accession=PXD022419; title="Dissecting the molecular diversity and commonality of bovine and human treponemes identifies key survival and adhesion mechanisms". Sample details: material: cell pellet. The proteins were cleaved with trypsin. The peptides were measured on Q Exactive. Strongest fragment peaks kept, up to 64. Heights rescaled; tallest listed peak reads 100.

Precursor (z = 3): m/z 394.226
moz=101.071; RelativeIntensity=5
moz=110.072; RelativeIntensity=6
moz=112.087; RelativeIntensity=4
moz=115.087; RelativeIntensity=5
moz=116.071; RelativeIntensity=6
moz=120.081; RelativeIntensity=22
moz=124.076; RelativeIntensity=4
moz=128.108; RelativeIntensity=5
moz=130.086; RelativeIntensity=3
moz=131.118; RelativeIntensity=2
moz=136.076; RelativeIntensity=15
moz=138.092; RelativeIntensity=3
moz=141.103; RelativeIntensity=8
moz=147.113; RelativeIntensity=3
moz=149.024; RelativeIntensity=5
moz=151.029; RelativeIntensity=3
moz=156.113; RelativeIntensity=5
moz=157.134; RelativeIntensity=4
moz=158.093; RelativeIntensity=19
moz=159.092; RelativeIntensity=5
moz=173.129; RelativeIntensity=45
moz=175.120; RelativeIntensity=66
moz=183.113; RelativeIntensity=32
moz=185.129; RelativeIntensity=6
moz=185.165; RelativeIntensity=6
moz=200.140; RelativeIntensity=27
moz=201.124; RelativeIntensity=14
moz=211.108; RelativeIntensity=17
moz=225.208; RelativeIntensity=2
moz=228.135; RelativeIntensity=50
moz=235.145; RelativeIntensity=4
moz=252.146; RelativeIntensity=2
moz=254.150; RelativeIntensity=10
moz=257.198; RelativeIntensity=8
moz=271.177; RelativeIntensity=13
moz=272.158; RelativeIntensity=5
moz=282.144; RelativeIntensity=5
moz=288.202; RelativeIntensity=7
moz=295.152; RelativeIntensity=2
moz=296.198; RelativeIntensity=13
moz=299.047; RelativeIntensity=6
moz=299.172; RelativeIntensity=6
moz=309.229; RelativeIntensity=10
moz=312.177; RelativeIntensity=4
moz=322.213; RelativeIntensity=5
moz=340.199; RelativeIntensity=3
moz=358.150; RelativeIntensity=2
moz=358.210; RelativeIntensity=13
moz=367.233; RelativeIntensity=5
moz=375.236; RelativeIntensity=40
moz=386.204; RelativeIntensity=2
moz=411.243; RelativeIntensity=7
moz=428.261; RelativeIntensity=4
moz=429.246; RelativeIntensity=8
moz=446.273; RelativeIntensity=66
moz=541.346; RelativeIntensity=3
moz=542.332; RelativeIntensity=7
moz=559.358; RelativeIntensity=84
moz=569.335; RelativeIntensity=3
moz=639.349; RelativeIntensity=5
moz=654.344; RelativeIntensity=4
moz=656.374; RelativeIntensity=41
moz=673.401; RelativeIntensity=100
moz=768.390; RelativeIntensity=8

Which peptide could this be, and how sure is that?
TVVLNGWVHR
Assignment confidence: confident, 99%

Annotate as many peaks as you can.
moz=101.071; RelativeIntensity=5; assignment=none
moz=110.072; RelativeIntensity=6; assignment=Imm-H
moz=112.087; RelativeIntensity=4; assignment=Imm-R-NH3
moz=115.087; RelativeIntensity=5; assignment=none
moz=116.071; RelativeIntensity=6; assignment=none
moz=120.081; RelativeIntensity=22; assignment=none
moz=124.076; RelativeIntensity=4; assignment=none
moz=128.108; RelativeIntensity=5; assignment=none
moz=130.086; RelativeIntensity=3; assignment=none
moz=131.118; RelativeIntensity=2; assignment=none
moz=136.076; RelativeIntensity=15; assignment=none
moz=138.092; RelativeIntensity=3; assignment=none
moz=141.103; RelativeIntensity=8; assignment=none
moz=147.113; RelativeIntensity=3; assignment=none
moz=149.024; RelativeIntensity=5; assignment=none
moz=151.029; RelativeIntensity=3; assignment=none
moz=156.113; RelativeIntensity=5; assignment=none
moz=157.134; RelativeIntensity=4; assignment=none
moz=158.093; RelativeIntensity=19; assignment=y1-NH3
moz=159.092; RelativeIntensity=5; assignment=Imm-W
moz=173.129; RelativeIntensity=45; assignment=a2
moz=175.120; RelativeIntensity=66; assignment=y1
moz=183.113; RelativeIntensity=32; assignment=b2-H2O
moz=185.129; RelativeIntensity=6; assignment=none
moz=185.165; RelativeIntensity=6; assignment=none
moz=200.140; RelativeIntensity=27; assignment=none
moz=201.124; RelativeIntensity=14; assignment=b2
moz=211.108; RelativeIntensity=17; assignment=none
moz=225.208; RelativeIntensity=2; assignment=none
moz=228.135; RelativeIntensity=50; assignment=none
moz=235.145; RelativeIntensity=4; assignment=none
moz=252.146; RelativeIntensity=2; assignment=none
moz=254.150; RelativeIntensity=10; assignment=none
moz=257.198; RelativeIntensity=8; assignment=none
moz=271.177; RelativeIntensity=13; assignment=none
moz=272.158; RelativeIntensity=5; assignment=none
moz=282.144; RelativeIntensity=5; assignment=none
moz=288.202; RelativeIntensity=7; assignment=none
moz=295.152; RelativeIntensity=2; assignment=y2-NH3
moz=296.198; RelativeIntensity=13; assignment=none
moz=299.047; RelativeIntensity=6; assignment=none
moz=299.172; RelativeIntensity=6; assignment=y4^2+
moz=309.229; RelativeIntensity=10; assignment=none
moz=312.177; RelativeIntensity=4; assignment=y2
moz=322.213; RelativeIntensity=5; assignment=none
moz=340.199; RelativeIntensity=3; assignment=none
moz=358.150; RelativeIntensity=2; assignment=internal NGW
moz=358.210; RelativeIntensity=13; assignment=none
moz=367.233; RelativeIntensity=5; assignment=none
moz=375.236; RelativeIntensity=40; assignment=none
moz=386.204; RelativeIntensity=2; assignment=none
moz=411.243; RelativeIntensity=7; assignment=y3
moz=428.261; RelativeIntensity=4; assignment=none
moz=429.246; RelativeIntensity=8; assignment=none
moz=446.273; RelativeIntensity=66; assignment=none
moz=541.346; RelativeIntensity=3; assignment=none
moz=542.332; RelativeIntensity=7; assignment=none
moz=559.358; RelativeIntensity=84; assignment=none
moz=569.335; RelativeIntensity=3; assignment=none
moz=639.349; RelativeIntensity=5; assignment=none
moz=654.344; RelativeIntensity=4; assignment=y5
moz=656.374; RelativeIntensity=41; assignment=none
moz=673.401; RelativeIntensity=100; assignment=none
moz=768.390; RelativeIntensity=8; assignment=y6
Probably mixed in: INLASLR, charge 2, m/z 393.75; its peaks: b2 228.14, y2 288.20, y3 375.24, y4 446.27, y5 559.36, y6 673.40